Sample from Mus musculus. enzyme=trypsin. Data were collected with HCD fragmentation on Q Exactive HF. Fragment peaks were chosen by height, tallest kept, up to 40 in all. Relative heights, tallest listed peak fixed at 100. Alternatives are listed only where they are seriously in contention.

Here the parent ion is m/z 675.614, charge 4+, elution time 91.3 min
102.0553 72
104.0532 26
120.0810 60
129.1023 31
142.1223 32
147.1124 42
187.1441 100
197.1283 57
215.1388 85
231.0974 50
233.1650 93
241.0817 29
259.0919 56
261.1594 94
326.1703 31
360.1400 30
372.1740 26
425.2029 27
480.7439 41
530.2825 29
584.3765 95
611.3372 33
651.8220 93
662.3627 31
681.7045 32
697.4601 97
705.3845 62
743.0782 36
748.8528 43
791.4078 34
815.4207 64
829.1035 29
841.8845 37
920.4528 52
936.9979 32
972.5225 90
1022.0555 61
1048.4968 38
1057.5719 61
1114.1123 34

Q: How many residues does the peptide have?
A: Length: 23 residues.

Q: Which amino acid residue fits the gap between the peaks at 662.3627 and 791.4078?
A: Gap: 129.0451 | Match: glutamate (E) | Residue mass: 129.0426

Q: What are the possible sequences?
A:
  LTEELAVANNRIITLQEEMERVK 99%

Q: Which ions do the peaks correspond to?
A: 102.0553 Imm-E, 104.0532 Imm-M, 129.1023 y_1-H2O+, 147.1124 y_1+, 187.1441 a_2+, 197.1283 b_2-H2O+, 215.1388 b_2+, 231.0974 TE internal, 241.0817 EE-H2O internal, 259.0919 EE internal, 326.1703 b_3-H2O+, 360.1400 TEE internal, 372.1740 EEL internal, 662.3627 y_5+, 681.7045 y_17+++, 705.3845 y_18+++, 743.0782 y_19+++, 791.4078 y_6+, 829.1035 y_21+++, 920.4528 y_7+, 936.9979 y_15++, 972.5225 y_16++, 1022.0555 y_17++, 1057.5719 y_18++, 1114.1123 y_19++

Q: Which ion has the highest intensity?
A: The peak at m/z 187.1441 belongs to a_2+, i.e. the first 2 residues (LT), charge 1+, minus CO.

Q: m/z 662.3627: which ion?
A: The identity of the m/z 662.3627 peak is y_5+: the last 5 residues (MERVK), charge 1+.

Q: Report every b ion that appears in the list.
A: b2.